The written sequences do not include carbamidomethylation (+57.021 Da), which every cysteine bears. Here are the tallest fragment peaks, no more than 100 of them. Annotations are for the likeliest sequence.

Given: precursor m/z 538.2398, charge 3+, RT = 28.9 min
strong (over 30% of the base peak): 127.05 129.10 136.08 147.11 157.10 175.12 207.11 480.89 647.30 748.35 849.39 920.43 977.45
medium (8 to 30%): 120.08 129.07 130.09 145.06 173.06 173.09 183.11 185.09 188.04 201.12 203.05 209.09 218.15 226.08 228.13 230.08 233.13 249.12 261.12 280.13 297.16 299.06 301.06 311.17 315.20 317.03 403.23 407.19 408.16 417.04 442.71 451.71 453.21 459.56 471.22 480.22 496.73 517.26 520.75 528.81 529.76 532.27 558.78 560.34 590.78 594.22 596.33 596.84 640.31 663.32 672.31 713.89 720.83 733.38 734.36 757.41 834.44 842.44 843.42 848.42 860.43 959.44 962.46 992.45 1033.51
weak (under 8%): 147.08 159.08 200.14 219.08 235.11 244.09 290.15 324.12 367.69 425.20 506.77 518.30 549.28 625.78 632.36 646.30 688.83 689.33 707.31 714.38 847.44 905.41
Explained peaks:
129.10 y1-H2O
130.09 y1-NH3
136.08 Y immonium
145.06 a2
147.11 y1
173.06 b2
367.69 y6²⁺
480.89 y12³⁺
517.26 y9²⁺
549.28 y4
558.78 y10-CH4SO²⁺
590.78 y10²⁺
640.31 y11-CH4SO²⁺
646.30 y5-NH3
663.32 y5
672.31 y11²⁺
688.83 y12-CH4SO²⁺
720.83 y12²⁺
734.36 y6
847.44 y7
962.46 y8
1033.51 y9
Top candidate: GDPYM[Oxidation]ADIANNCKK
Estimated probability: 0.99
Lower-ranked matches: none
Formula: C66H105N19O24S2 | Theoretical neutral mass: 1611.7021 Da | Error: -2.8 ppm | Share of listed intensity explained: 25% | Protein: Photosystem II 11 kDa protein (PSB, D8LJ72) | Organism: Ectocarpus siliculosus | Measured neutral mass: 1611.698 Da | Order taken from the database: G1-D2, N11-K13
Probably co-isolated: VGATTDEIDR, 2+, precursor 538.76. Ions: b2 157.10, y1 175.12, b3 228.13, y2 290.15, y3 403.23, y4 532.27, y5 647.30, y6 748.35, y7 849.39, y8 920.43, y9 977.45

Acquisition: Sample source (organism): Ectocarpus siliculosus. The sample: strain: Ec32; material: histones from isolated nuclei; extract: acid-extracted histones, SDS-PAGE gel band, protease digest. The enzyme used for digestion was trypsin. Tandem mass spectra were obtained on Q Exactive HF-X by means of HCD fragmentation.